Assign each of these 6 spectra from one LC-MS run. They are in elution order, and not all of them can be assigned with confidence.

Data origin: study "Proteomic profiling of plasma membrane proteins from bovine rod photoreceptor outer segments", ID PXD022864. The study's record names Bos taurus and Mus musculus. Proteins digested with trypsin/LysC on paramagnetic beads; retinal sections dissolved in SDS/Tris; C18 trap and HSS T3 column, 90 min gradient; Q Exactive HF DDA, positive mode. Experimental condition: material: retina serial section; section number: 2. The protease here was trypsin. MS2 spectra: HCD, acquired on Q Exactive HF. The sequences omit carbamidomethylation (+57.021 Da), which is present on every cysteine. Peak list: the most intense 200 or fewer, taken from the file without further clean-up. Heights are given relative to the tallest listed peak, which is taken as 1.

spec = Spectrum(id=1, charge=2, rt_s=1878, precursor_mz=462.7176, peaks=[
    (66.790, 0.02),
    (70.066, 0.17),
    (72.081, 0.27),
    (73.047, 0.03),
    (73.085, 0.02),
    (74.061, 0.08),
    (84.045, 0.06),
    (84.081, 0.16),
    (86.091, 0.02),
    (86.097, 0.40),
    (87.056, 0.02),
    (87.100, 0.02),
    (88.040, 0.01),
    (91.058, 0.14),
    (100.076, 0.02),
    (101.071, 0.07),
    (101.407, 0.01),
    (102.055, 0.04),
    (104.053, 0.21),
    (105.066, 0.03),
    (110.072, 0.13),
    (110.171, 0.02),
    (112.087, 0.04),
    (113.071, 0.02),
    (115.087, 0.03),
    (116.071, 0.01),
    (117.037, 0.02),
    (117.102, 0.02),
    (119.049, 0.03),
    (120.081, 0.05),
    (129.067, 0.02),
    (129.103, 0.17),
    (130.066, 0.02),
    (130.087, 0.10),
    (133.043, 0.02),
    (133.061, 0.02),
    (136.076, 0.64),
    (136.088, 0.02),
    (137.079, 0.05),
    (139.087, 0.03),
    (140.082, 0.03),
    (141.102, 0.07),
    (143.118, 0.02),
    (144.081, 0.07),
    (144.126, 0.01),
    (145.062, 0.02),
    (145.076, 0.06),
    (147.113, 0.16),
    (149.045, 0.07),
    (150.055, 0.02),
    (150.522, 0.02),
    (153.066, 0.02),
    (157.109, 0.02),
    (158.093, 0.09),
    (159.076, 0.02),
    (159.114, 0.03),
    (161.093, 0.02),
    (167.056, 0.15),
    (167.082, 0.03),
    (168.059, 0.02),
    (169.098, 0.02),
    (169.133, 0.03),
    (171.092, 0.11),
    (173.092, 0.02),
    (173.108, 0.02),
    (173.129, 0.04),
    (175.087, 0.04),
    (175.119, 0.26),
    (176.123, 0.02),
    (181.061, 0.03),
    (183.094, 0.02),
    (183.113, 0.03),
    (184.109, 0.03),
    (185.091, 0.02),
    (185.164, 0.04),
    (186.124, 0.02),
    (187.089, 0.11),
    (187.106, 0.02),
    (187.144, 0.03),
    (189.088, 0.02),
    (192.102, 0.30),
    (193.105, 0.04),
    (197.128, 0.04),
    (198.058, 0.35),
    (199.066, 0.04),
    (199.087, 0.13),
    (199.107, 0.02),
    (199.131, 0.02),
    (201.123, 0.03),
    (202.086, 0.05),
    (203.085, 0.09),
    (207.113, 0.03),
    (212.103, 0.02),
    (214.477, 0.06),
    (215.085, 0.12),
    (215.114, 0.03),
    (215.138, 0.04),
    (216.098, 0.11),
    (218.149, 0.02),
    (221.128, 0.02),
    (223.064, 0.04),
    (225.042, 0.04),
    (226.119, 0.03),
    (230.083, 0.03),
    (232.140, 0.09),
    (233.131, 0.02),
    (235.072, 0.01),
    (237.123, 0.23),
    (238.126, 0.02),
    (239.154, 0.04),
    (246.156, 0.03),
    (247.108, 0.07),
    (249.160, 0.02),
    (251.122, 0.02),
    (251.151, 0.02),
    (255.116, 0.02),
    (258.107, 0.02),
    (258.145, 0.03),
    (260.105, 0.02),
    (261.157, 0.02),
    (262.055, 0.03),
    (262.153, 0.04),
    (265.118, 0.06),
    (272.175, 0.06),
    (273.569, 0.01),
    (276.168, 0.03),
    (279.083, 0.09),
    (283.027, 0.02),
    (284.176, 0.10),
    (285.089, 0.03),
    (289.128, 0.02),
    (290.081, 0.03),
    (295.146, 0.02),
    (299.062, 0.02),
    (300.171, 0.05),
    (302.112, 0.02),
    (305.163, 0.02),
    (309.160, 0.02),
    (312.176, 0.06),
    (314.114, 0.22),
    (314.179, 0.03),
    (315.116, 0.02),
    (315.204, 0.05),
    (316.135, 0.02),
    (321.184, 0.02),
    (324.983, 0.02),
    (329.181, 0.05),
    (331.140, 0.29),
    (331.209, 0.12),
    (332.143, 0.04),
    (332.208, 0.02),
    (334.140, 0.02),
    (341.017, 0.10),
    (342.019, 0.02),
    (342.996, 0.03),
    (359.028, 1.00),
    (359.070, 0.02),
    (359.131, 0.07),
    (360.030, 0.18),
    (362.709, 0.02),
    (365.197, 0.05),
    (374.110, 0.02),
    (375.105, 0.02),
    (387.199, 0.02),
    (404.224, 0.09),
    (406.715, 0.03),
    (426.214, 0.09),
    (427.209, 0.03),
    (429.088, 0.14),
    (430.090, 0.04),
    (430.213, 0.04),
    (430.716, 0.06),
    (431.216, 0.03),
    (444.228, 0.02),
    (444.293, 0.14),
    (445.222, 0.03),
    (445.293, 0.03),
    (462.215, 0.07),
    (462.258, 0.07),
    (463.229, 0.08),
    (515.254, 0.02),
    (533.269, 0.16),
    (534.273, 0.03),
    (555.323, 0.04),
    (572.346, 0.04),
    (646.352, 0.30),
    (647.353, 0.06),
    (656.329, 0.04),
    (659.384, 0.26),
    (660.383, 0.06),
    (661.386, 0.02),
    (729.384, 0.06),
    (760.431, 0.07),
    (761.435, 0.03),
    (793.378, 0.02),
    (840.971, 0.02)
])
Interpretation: M[Oxidation]MLEQTR
Conf.: toss-up, 40%
Runners-up: MM[Oxidation]LEQTR (long shot, 35%)
Localization is not certain.
Ion assignments for the first candidate: [(74.061, "immonium T"), (84.045, "immonium E-H2O"), (86.097, "immonium L/I"), (87.100, "immonium L/I iso1"), (101.071, "immonium Q"), (102.055, "immonium E"), (104.053, "immonium M"), (112.087, "immonium R-NH3"), (157.109, "y1-H2O"), (158.093, "y1-NH3"), (175.119, "y1"), (176.123, "y1 iso1"), (215.085, "b2-CH4SO"), (276.168, "y2"), (279.083, "b2"), (387.199, "y3-NH3"), (404.224, "y3"), (430.716, "precursor-CH4SO^2"), (431.216, "precursor-CH4SO^2 iso1"), (515.254, "y4-H2O"), (533.269, "y4"), (534.273, "y4 iso1"), (646.352, "y5"), (647.353, "y5 iso1")]

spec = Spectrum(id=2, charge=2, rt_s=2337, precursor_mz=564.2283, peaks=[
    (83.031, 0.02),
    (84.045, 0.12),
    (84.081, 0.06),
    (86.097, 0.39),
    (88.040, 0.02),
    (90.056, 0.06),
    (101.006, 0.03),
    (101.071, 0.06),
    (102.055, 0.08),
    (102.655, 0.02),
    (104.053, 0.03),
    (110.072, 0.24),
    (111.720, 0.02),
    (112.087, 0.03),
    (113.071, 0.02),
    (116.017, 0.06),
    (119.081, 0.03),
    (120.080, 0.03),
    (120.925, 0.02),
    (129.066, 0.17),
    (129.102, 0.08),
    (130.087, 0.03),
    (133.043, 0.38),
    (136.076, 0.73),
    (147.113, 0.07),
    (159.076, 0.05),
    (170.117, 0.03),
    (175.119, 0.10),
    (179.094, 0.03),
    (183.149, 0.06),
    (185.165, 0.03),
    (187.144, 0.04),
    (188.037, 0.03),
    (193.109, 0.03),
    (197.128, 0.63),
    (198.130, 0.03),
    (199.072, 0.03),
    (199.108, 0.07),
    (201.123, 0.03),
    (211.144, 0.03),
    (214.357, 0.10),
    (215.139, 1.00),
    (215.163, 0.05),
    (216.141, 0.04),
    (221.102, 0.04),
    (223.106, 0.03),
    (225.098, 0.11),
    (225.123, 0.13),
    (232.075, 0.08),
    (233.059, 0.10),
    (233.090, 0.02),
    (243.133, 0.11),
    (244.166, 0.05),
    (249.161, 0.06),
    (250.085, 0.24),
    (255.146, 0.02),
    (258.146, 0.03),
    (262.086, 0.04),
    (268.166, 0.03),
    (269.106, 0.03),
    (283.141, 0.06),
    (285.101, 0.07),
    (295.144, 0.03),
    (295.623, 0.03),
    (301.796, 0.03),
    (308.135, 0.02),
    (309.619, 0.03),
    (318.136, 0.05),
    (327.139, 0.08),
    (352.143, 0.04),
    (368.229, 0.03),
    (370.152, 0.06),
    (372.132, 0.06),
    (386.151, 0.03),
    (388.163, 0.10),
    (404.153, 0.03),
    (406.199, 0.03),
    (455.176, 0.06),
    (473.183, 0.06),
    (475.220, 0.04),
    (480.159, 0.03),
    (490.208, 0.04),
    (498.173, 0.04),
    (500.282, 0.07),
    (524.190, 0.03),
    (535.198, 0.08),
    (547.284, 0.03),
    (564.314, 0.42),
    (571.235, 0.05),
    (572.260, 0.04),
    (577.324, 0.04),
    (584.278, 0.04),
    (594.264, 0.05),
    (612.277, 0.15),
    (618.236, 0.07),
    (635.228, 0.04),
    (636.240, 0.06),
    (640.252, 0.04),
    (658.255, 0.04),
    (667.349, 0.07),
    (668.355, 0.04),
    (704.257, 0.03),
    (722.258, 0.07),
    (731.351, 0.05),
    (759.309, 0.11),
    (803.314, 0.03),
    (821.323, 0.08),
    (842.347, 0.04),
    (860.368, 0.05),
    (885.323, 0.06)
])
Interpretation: EIYSHM[Oxidation]TCA
Conf.: near certain, 99%
Share of listed intensity explained: 54%
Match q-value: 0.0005
Ion assignments: [(84.045, "immonium E-H2O"), (86.097, "immonium L/I"), (90.056, "y1"), (102.055, "a1"), (104.053, "immonium M"), (110.072, "immonium H"), (133.043, "immonium C(cam)"), (136.076, "immonium Y"), (215.139, "a2"), (216.141, "a2 iso1"), (225.098, "internal SH"), (225.123, "b2-H2O"), (232.075, "y2-H2O"), (243.133, "b2"), (250.085, "y2"), (262.086, "internal TC"), (285.101, "internal HM[Oxidation]"), (370.152, "internal YSH-H2O"), (372.132, "internal SHM[Oxidation]"), (386.151, "internal HM[Oxidation]T"), (388.163, "internal YSH"), (406.199, "b3"), (473.183, "internal SHM[Oxidation]T"), (475.220, "b4-H2O"), (480.159, "y4-H2O"), (498.173, "y4"), (535.198, "internal YSHM[Oxidation]"), (612.277, "b5-H2O"), (635.228, "y5"), (704.257, "y6-H2O"), (722.258, "y6"), (759.309, "b6-H2O"), (821.323, "y7-CH4SO"), (860.368, "b7-H2O"), (885.323, "y7")]

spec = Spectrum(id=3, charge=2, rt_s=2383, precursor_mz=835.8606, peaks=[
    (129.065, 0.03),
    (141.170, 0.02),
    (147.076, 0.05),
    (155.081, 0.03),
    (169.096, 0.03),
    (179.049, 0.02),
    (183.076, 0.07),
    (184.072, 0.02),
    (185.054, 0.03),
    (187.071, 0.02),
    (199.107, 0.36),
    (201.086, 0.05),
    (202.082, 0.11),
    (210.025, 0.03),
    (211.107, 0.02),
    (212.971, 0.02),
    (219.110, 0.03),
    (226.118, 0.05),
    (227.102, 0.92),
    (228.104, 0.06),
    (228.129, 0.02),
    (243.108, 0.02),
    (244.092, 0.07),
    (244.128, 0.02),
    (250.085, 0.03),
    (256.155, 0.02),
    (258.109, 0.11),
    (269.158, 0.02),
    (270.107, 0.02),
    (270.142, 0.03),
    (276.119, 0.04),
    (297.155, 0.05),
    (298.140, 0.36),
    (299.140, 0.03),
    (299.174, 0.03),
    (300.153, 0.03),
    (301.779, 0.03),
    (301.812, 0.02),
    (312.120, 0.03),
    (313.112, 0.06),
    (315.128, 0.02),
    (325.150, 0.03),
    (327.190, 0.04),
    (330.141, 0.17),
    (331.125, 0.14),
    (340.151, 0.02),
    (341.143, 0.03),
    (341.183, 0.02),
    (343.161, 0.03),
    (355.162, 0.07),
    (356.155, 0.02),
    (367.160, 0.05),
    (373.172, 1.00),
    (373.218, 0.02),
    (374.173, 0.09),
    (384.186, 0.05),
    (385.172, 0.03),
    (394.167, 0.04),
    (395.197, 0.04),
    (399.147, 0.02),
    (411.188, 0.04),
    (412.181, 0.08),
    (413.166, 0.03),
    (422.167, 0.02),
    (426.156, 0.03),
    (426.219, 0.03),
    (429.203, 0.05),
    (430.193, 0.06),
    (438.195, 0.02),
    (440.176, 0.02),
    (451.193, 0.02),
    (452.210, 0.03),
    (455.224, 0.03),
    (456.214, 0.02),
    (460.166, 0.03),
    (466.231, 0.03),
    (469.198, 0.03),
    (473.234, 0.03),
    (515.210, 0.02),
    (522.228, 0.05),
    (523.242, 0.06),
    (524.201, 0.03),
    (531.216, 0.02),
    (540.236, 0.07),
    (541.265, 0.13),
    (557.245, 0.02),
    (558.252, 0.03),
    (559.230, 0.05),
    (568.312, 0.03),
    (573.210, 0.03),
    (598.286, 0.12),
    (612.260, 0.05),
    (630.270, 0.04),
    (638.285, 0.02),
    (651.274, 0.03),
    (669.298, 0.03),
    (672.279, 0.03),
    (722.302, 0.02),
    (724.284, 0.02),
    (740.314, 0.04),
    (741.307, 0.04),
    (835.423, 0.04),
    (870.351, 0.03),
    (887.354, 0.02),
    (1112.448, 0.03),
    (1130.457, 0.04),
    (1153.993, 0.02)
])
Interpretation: SNQ[Deamidated]VEAEGADAGPAPEAG
Conf.: toss-up, 60%
Runners-up: SN[Deamidated]QVEAEGADAGPAPEAG (toss-up, 40%)
Localization is not certain.
Ion assignments for the first candidate: [(129.065, "y2-H2O"), (147.076, "y2"), (184.072, "b2-H2O"), (185.054, "b2-NH3"), (202.082, "b2"), (226.118, "internal AGP"), (244.092, "internal GAD"), (258.109, "y3-H2O"), (276.119, "y3"), (297.155, "internal AGPA"), (298.140, "internal APE"), (299.140, "internal APE iso1"), (300.153, "internal VEA"), (313.112, "b3-H2O"), (315.128, "internal GADA"), (331.125, "b3"), (341.143, "internal DAGP"), (343.161, "internal NQ[Deamidated]V"), (355.162, "y4-H2O"), (373.172, "y4"), (374.173, "y4 iso1"), (412.181, "b4-H2O"), (413.166, "b4-NH3"), (430.193, "b4"), (466.231, "internal PAPEA"), (541.265, "y6"), (559.230, "b5"), (598.286, "y7"), (612.260, "b6-H2O"), (630.270, "b6"), (741.307, "b7-H2O"), (870.351, "b9-NH3"), (1112.448, "b12-H2O"), (1130.457, "b12")]

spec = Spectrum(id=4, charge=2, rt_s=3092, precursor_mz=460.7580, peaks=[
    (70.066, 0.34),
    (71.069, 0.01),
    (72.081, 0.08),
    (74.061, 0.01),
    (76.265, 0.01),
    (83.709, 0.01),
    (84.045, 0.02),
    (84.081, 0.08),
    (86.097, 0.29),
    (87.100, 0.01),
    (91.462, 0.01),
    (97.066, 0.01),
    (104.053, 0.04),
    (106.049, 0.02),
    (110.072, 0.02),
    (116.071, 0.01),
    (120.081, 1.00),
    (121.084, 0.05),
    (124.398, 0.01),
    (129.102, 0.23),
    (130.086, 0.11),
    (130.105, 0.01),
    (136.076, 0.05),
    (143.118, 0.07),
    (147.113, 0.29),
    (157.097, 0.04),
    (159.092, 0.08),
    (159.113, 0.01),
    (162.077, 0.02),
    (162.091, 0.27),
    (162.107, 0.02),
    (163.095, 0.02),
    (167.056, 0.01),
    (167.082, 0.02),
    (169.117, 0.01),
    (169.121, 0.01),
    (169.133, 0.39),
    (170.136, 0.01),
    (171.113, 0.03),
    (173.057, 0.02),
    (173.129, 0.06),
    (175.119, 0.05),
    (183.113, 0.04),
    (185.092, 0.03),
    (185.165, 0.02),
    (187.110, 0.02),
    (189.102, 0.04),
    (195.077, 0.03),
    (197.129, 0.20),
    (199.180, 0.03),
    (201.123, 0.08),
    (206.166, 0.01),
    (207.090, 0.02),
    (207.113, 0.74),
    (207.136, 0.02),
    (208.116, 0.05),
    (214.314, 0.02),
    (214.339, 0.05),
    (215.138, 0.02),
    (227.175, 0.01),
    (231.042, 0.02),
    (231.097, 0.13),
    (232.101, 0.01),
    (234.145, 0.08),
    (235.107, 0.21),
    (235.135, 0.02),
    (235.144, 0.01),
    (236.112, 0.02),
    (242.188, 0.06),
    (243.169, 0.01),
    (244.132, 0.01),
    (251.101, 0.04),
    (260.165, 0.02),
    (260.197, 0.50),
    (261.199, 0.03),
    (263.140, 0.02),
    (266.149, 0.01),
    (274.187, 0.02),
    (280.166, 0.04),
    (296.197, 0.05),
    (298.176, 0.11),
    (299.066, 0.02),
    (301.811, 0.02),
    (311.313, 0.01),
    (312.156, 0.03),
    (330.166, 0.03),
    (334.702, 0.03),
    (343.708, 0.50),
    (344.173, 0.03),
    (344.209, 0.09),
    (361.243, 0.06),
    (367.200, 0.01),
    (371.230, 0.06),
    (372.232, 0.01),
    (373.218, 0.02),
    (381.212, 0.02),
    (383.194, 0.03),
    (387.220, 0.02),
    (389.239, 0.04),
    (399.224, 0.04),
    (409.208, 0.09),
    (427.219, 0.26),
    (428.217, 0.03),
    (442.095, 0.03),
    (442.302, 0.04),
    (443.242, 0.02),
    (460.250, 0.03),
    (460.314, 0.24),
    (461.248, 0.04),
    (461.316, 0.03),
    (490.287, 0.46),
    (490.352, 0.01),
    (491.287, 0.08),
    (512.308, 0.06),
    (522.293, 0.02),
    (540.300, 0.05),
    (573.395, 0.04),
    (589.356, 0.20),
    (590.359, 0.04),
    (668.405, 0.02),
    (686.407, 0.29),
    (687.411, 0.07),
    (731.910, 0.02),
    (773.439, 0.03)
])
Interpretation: FSPVTELK
Conf.: near certain, 99%
Share of listed intensity explained: 76%
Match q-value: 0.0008
Ion assignments: [(70.066, "immonium P"), (71.069, "immonium P iso1"), (72.081, "immonium V"), (74.061, "immonium T"), (84.045, "immonium E-H2O"), (84.081, "immonium K-NH3"), (86.097, "immonium L/I"), (87.100, "immonium L/I iso1"), (120.081, "immonium F"), (121.084, "immonium F iso1"), (129.102, "y1-H2O"), (130.086, "y1-NH3"), (130.105, "y1-H2O iso1"), (147.113, "y1"), (157.097, "internal SP-CO"), (167.082, "internal SP-H2O"), (169.133, "internal PV-CO"), (170.136, "internal PV-CO iso1"), (173.129, "internal VT-CO"), (183.113, "internal VT-H2O"), (185.092, "internal SP"), (197.129, "internal PV"), (201.123, "internal VT"), (207.113, "a2"), (208.116, "a2 iso1"), (231.097, "internal TE"), (232.101, "internal TE iso1"), (235.107, "b2"), (236.112, "b2 iso1"), (242.188, "y2-H2O"), (243.169, "y2-NH3"), (260.197, "y2"), (261.199, "y2 iso1"), (280.166, "internal PVT-H2O"), (298.176, "internal PVT"), (312.156, "internal VTE-H2O"), (330.166, "internal VTE"), (334.702, "y6-H2O^2"), (343.708, "y6^2"), (344.209, "y6^2 iso1"), (371.230, "y3-H2O"), (372.232, "y3-H2O iso1"), (387.220, "y7^2"), (389.239, "y3"), (427.219, "internal PVTE"), (490.287, "y4"), (491.287, "y4 iso1"), (540.300, "internal PVTEL"), (589.356, "y5"), (590.359, "y5 iso1"), (686.407, "y6"), (687.411, "y6 iso1"), (773.439, "y7")]

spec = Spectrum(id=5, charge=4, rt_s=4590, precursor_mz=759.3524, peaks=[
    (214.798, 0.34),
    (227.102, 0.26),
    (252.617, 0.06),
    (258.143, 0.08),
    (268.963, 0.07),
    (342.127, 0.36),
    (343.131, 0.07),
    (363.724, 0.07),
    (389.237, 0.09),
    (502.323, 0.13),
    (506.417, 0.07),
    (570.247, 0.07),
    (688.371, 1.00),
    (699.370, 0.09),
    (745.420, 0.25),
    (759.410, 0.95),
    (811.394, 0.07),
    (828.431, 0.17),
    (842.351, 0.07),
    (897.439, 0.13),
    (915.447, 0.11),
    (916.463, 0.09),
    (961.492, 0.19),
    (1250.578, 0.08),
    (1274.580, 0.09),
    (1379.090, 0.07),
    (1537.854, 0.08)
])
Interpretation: YLHTALESVSNPEDPECESEGWLLEK as its M+2 isotope
Conf.: very likely, 90%
Share of listed intensity explained: 36%
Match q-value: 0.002
Ion assignments: [(258.143, "y2-H2O"), (342.127, "internal PED"), (343.131, "internal PED iso1"), (389.237, "y3"), (502.323, "y4"), (699.370, "b6"), (745.420, "y6"), (828.431, "b7"), (897.439, "b8-H2O"), (915.447, "b8"), (961.492, "y8"), (1250.578, "y10"), (1379.090, "b24^2")]

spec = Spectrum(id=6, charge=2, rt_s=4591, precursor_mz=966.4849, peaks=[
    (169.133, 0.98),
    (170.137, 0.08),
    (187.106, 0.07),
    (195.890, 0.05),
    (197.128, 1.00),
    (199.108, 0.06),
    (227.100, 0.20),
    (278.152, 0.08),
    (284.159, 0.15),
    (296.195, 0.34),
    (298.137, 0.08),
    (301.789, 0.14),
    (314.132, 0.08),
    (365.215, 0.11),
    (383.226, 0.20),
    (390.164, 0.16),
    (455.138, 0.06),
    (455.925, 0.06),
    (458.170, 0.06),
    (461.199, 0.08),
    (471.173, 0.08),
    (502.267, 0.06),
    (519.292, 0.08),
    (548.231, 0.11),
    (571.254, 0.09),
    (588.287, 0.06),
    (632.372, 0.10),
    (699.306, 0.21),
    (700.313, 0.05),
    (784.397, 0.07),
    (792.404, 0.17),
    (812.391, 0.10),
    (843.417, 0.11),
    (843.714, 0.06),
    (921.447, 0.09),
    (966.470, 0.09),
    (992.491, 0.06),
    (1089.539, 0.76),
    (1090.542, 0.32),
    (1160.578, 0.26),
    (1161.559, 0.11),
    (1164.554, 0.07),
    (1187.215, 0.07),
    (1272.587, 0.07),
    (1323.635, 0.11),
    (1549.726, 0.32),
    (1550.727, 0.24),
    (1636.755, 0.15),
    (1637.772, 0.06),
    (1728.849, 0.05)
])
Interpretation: PVVSPEYAPAECLQLMK
Conf.: near certain, 99%
Share of listed intensity explained: 84%
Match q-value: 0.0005
Ion assignments: [(169.133, "a2"), (170.137, "a2 iso1"), (187.106, "internal VS"), (197.128, "b2"), (199.108, "internal PE-CO"), (227.100, "internal PE"), (278.152, "y2"), (284.159, "internal VSP"), (296.195, "b3"), (298.137, "internal PAE"), (314.132, "internal SPE"), (365.215, "b4-H2O"), (383.226, "b4"), (390.164, "internal PEY"), (458.170, "internal PAEC"), (461.199, "internal PEYA"), (502.267, "y4-NH3"), (519.292, "y4"), (571.254, "internal PAECL"), (632.372, "y5"), (699.306, "internal PAECLQ"), (700.313, "internal PAECLQ iso1"), (792.404, "y6"), (843.417, "b8"), (921.447, "y7"), (992.491, "y8"), (1089.539, "y9"), (1090.542, "y9 iso1"), (1160.578, "y10"), (1323.635, "y11"), (1549.726, "y13"), (1550.727, "y13 iso1"), (1636.755, "y14")]